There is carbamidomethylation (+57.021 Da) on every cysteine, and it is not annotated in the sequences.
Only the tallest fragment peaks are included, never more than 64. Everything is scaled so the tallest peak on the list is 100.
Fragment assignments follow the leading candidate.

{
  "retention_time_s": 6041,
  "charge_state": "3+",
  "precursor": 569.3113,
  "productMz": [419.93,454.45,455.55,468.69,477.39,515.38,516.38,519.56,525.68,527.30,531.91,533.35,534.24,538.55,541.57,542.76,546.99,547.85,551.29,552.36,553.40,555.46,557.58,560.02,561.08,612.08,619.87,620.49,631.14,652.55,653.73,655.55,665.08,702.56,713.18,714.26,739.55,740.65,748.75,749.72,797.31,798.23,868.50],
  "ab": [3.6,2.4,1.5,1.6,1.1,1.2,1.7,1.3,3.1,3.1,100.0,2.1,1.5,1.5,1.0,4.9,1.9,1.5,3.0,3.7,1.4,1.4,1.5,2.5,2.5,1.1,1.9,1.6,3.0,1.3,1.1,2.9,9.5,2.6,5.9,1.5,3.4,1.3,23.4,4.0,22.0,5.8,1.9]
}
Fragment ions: 419.93 -> y7 2+, 531.91 -> y15 3+, 551.29 -> b6-H2O, 655.55 -> y12 2+, 713.18 -> y13 2+, 748.75 -> y14 2+, 797.31 -> y15 2+
Match: IPADATALDVSHNLLR
Posterior probability: 99%
Runners-up: none found
Calculated monoisotopic mass: 1704.9159 Da
Backbone bonds with an ion: 5 of 15
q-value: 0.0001
Protein match: Polycystin-1 (PKD1, P98161)
Position in protein: 65-80
Protein's organism: Homo sapiens
Measured neutral mass: 1704.912 Da
Residues the ladder does not order: A5-D9, V10-R16

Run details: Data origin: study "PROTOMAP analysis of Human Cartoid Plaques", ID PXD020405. The sample was obtained from Homo sapiens. Experimental condition: material: carotid atherosclerotic plaque tissue; clinical group: carotid atherosclerosis; method: SDS-PAGE in-gel tryptic digest, label-free LC-MS/MS; fraction: gel band 1. The sample was digested using trypsin. How were the ions fragmented? By CID. Expect fragment mass errors of up to 0.5 m/z.